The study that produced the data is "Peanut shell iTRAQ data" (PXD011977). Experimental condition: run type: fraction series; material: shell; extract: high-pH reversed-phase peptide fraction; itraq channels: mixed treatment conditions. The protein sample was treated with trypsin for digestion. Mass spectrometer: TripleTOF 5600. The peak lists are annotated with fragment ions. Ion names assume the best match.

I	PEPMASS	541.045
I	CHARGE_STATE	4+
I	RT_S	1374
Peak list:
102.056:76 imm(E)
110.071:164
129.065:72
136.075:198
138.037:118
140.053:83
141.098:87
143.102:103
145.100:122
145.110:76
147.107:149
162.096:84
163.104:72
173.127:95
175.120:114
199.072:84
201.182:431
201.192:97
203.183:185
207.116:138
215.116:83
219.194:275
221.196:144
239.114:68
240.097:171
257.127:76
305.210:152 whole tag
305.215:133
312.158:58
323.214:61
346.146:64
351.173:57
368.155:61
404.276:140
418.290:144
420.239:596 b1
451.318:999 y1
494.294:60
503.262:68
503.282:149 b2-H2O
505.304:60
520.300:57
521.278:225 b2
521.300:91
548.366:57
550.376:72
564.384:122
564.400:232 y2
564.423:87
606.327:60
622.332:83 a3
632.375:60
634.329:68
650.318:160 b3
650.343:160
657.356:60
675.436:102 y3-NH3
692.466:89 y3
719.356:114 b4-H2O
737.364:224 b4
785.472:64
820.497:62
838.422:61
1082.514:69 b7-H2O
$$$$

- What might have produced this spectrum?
  (+304.21)-DTESFESLQQQIK(+304.21)
Estimated confidence: 0.99